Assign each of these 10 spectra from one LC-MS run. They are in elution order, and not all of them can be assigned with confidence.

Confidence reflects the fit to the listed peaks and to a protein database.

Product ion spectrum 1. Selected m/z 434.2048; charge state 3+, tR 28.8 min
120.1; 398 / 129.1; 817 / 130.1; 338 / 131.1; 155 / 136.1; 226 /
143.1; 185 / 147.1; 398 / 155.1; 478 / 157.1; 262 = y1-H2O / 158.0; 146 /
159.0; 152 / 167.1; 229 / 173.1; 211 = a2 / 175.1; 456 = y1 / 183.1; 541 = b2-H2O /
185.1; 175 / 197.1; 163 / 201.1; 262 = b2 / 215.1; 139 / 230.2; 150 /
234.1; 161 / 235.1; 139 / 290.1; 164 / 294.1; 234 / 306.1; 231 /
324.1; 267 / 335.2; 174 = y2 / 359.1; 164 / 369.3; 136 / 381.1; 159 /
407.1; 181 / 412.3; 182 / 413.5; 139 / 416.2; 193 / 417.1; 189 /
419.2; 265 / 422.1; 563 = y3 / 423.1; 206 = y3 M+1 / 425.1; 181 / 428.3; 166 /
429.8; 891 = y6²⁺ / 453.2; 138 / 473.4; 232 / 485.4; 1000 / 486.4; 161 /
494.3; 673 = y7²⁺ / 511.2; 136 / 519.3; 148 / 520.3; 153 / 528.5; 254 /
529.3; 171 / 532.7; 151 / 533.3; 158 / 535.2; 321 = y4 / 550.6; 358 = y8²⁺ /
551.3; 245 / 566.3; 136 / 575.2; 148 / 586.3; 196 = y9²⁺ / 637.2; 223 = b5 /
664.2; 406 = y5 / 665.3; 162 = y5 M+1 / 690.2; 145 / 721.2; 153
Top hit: EALEH[Carbamidomethyl]EISC[Carbamidomethyl]R, 0.70
Measured neutral mass: 1299.593 Da

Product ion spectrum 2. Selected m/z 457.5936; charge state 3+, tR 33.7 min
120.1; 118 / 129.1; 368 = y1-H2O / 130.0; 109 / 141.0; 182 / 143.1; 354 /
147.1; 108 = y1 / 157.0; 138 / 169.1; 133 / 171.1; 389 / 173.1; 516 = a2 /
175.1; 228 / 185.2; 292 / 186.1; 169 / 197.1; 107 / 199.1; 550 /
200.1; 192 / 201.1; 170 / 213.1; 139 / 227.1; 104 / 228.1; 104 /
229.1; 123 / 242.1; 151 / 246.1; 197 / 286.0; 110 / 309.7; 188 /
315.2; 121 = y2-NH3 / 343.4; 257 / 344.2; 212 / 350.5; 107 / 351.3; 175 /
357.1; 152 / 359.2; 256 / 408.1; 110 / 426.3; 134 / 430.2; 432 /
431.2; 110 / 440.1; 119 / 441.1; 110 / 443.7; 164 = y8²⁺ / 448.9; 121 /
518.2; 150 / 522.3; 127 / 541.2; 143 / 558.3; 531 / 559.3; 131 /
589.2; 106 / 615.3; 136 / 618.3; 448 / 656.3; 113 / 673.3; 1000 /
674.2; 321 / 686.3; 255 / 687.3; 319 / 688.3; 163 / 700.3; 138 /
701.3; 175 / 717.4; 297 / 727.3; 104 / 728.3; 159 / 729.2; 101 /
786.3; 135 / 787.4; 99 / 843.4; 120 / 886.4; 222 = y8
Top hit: SLGLNPTAGEVK[Carbamidomethyl]K, 0.20; else SLGLNPTAGE[Carbamidomethyl]VKK, 0.15
The doubt is over which residue is modified.
Measured neutral mass: 1369.759 Da

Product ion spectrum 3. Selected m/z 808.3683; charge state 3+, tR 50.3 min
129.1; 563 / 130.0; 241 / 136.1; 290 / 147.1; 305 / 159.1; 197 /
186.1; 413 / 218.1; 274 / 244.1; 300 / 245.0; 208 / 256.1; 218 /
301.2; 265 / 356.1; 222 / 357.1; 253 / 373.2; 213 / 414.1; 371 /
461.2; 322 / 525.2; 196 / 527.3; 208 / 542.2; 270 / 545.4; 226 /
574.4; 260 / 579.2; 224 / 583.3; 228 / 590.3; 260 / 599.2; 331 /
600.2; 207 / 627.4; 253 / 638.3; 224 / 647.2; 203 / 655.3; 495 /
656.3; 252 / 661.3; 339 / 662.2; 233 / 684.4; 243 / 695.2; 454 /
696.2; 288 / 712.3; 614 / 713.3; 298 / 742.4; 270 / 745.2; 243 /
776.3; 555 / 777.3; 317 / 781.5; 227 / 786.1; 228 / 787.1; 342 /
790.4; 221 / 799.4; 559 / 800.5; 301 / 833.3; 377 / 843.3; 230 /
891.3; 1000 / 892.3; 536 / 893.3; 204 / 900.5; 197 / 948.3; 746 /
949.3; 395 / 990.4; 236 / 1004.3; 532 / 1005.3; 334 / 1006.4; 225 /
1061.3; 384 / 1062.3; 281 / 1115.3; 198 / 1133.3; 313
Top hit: no peptide assigned
Measured neutral mass: 2422.083 Da

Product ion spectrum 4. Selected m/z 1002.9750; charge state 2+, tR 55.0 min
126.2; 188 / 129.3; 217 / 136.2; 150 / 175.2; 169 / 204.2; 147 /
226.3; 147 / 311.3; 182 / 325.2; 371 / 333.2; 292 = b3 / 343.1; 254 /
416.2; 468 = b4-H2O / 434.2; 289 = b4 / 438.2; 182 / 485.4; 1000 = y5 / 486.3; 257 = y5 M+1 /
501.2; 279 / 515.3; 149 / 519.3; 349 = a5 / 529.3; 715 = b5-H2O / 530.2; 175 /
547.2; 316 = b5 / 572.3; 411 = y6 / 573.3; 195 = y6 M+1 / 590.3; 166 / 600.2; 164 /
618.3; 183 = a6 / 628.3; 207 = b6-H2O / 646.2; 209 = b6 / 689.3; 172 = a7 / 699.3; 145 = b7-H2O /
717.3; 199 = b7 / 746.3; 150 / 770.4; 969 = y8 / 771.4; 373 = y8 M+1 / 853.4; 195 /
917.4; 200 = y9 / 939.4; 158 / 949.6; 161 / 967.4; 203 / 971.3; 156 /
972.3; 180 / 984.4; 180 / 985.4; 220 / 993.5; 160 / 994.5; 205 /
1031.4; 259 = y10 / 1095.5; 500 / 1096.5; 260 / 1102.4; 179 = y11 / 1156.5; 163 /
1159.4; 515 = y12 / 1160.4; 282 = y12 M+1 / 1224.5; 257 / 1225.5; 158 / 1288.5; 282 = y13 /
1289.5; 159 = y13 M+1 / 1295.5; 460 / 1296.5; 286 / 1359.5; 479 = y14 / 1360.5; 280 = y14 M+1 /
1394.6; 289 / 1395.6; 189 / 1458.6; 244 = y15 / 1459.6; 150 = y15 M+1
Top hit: N[Deamidated]GC[Carbamidomethyl]TIVAEGANM[Oxidation]PTSPGAIK, 0.98
Modifications: deamidation on N1, carbamidomethylation on C3 and oxidation on M12 | Explained intensity: 57% | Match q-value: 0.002 | Measured neutral mass: 2003.935 Da

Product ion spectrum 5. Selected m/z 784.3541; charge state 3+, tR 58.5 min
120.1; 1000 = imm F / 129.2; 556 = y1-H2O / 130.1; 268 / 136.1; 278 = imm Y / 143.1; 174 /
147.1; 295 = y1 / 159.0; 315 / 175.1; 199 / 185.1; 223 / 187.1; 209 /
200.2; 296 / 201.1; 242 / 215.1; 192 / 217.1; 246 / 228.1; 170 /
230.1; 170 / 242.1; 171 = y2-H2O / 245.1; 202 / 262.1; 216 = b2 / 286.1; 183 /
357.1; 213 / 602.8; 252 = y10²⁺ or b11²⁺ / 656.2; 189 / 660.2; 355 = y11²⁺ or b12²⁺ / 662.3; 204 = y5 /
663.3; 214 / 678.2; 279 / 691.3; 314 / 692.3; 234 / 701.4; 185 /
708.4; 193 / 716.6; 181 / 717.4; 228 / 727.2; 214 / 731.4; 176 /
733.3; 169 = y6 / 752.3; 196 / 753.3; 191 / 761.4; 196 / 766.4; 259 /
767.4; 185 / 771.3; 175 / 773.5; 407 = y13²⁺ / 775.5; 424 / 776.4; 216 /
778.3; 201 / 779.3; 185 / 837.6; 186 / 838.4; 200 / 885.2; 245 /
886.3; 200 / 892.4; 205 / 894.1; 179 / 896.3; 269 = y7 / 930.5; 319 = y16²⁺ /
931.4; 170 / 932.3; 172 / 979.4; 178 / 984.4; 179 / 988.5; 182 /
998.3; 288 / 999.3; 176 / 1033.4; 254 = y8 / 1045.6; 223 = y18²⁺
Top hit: FNDDGQELIDGNHYASEE[Carbamidomethyl]IK, 0.35; else FNDDGQELIDGNHYASE[Carbamidomethyl]EIK, 0.35
The doubt is over which residue is modified.
Measured neutral mass: 2350.040 Da

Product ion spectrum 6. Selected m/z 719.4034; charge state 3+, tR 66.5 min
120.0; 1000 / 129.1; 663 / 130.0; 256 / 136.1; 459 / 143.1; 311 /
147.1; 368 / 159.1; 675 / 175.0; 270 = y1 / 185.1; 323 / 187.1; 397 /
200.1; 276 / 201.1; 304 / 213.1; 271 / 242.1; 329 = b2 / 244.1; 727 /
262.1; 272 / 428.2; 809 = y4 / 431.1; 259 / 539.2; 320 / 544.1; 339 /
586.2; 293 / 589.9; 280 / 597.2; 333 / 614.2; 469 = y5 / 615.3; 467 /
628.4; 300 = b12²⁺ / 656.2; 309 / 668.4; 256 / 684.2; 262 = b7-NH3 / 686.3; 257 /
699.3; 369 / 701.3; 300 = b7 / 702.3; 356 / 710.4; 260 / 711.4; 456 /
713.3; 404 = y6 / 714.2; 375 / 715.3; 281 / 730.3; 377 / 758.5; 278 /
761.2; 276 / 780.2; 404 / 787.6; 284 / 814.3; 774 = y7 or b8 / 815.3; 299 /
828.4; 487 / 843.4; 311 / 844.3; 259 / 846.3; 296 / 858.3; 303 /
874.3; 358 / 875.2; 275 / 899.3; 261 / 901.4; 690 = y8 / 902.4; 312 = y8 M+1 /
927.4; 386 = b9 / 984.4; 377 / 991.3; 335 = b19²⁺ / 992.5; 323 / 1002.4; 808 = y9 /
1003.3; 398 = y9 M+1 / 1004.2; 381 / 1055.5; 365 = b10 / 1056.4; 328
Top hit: KIAADTTLLQVTSTVE[Carbamidomethyl]PVGR, 0.75
Measured neutral mass: 2155.188 Da

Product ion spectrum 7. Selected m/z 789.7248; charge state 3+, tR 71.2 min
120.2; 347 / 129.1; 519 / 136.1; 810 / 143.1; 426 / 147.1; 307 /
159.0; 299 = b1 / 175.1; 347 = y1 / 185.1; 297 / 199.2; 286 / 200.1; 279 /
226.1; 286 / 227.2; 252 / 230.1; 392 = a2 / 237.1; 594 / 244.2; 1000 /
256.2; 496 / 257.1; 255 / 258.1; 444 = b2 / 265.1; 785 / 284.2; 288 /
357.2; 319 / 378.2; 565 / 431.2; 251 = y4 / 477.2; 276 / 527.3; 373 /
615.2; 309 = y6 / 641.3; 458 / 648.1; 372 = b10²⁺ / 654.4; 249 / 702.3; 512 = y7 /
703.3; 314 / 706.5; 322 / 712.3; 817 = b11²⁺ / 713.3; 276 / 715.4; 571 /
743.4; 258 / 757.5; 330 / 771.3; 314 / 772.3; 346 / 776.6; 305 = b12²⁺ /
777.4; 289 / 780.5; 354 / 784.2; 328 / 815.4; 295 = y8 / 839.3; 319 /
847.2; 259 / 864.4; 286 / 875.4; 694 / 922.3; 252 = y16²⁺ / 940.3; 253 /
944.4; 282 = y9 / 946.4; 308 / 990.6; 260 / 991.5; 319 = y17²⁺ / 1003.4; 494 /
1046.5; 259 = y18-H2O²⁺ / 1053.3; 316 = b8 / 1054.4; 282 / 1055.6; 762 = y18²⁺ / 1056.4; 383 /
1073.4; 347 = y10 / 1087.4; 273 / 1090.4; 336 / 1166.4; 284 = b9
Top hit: [Carbamidomethyl]-TVEHERDELQEELSALAGQR, 0.60
Measured neutral mass: 2366.153 Da

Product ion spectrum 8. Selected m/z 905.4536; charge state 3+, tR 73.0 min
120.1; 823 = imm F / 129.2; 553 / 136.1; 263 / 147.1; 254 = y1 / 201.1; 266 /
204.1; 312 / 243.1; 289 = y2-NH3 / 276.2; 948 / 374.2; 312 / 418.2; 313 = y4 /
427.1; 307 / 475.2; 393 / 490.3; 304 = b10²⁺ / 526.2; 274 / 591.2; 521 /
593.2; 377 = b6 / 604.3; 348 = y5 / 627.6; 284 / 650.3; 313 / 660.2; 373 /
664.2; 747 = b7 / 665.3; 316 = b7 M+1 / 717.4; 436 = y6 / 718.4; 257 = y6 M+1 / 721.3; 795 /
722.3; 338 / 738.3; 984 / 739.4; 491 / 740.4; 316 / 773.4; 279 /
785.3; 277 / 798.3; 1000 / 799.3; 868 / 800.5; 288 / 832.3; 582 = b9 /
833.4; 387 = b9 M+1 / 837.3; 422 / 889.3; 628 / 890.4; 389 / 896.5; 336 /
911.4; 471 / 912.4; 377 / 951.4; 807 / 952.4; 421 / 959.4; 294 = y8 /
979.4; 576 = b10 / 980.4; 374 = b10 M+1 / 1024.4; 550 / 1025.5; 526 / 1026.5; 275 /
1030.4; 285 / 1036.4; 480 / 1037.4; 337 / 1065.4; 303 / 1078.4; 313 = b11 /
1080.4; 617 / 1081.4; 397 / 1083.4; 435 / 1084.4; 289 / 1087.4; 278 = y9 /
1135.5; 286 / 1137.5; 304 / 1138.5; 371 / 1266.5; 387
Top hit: AAIHAEAPAFVDM[Oxidation]GTEQEILE[Carbamidomethyl]TGIK, 0.35; else AAIHAEAPAFVDM[Oxidation]GTEQE[Carbamidomethyl]ILETGIK, 0.20
The doubt is over which residue is modified.
Measured neutral mass: 2713.339 Da

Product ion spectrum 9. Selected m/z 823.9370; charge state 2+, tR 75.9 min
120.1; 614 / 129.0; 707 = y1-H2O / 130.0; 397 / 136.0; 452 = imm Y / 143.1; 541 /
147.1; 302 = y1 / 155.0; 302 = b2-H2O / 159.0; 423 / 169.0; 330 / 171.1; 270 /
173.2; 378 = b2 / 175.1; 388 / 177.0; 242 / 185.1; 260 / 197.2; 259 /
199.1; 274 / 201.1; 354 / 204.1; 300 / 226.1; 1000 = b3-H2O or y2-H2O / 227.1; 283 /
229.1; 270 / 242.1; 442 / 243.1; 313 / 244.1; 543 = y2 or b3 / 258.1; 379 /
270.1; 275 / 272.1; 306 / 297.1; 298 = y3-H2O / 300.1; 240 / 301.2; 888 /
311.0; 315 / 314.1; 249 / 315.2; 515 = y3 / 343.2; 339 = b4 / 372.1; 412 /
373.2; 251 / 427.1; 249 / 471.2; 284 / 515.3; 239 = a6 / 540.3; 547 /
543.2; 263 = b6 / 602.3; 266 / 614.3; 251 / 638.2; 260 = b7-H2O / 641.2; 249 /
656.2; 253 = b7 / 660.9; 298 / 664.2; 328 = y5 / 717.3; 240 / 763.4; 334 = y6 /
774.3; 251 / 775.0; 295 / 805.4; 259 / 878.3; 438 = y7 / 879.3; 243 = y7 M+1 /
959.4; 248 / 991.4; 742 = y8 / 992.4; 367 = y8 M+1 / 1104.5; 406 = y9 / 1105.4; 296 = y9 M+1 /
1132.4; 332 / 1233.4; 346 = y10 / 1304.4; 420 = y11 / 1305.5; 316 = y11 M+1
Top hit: ATAVAEILDVYE[Carbamidomethyl]APK, 0.50
Measured neutral mass: 1645.859 Da

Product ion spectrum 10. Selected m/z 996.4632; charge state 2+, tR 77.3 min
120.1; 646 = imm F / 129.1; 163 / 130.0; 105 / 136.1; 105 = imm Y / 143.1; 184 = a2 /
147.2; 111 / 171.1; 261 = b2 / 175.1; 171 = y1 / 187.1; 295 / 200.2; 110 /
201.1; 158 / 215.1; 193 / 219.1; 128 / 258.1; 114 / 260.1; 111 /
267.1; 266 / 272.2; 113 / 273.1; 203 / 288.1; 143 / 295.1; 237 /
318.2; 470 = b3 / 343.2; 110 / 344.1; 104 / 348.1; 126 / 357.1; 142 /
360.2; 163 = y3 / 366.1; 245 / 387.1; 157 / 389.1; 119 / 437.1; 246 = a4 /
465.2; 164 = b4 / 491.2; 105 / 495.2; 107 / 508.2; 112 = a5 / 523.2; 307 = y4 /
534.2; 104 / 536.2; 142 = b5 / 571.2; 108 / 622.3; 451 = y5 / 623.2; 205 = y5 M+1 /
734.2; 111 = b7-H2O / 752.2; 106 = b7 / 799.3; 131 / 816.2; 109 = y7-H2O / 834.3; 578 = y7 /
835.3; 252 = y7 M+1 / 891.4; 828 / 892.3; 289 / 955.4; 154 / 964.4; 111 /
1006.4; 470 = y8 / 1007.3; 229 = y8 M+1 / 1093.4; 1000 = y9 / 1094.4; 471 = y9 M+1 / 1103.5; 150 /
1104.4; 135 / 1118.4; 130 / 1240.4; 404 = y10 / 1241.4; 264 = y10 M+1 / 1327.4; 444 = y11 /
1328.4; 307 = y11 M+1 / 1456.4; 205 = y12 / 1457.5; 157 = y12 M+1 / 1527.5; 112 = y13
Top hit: AVFFAESFSD[Carbamidomethyl]PDVYNAR, 0.45; else AVFFAESFSDPD[Carbamidomethyl]VYNAR, 0.30
The doubt is over which residue is modified.
Measured neutral mass: 1990.912 Da

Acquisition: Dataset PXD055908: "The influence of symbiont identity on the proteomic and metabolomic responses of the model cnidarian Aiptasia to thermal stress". The sample is from Exaiptasia diaphana. The sample: material: host tissue fraction (symbionts removed). For digestion, trypsin was used. Acquisition details: instrument Orbitrap Fusion Lumos, fragmentation HCD. Fragment m/z values are accurate only to about 0.5.